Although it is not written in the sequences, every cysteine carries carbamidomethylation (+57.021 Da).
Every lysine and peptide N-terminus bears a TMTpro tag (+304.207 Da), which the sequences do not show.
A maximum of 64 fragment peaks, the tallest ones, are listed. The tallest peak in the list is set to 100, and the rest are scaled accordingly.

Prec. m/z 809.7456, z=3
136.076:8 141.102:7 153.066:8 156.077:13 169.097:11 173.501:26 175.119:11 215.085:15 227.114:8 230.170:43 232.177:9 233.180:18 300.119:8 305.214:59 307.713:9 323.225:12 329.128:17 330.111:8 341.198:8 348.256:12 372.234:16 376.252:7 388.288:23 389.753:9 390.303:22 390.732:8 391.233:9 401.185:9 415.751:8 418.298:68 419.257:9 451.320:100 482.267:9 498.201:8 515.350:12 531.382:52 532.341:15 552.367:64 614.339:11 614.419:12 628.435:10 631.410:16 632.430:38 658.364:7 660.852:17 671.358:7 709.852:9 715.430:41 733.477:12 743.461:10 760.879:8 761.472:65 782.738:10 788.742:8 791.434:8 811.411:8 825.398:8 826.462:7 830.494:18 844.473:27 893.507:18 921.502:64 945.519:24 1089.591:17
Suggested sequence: LLTECPAMM(+15.99)DTEYTK (confidence 0.50); else LLTECPAM(+15.99)MDTEYTK (confidence 0.40)
The peaks do not settle the modification site.
Protein match: Exportin-2 (Cse1l, A0ABK0L107); Protein positions: 849-863; Taxon: Rattus norvegicus; Measured neutral mass: 2426.215 Da
Assignments (best match):
  136.076 Imm-Y
  141.102 int(PA-28)
  169.097 int(PA)
  305.214 tag ion
  329.128 int(CPA)
  390.303 a1
  418.298 b1
  451.320 y1
  531.382 b2
  552.367 y2
  614.419 b3-18
  632.430 b3
  715.430 y3
  733.477 a4
  743.461 b4-18
  761.472 b4
  826.462 y4-18
  844.473 y4
  893.507 a5
  921.502 b5
  945.519 y5
  1089.591 b7

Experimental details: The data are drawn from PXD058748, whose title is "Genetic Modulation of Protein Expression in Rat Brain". The sample derives from Rattus norvegicus. The sample: material: whole brain. Digestion: trypsin. Which instrument and fragmentation? Orbitrap Fusion and HCD.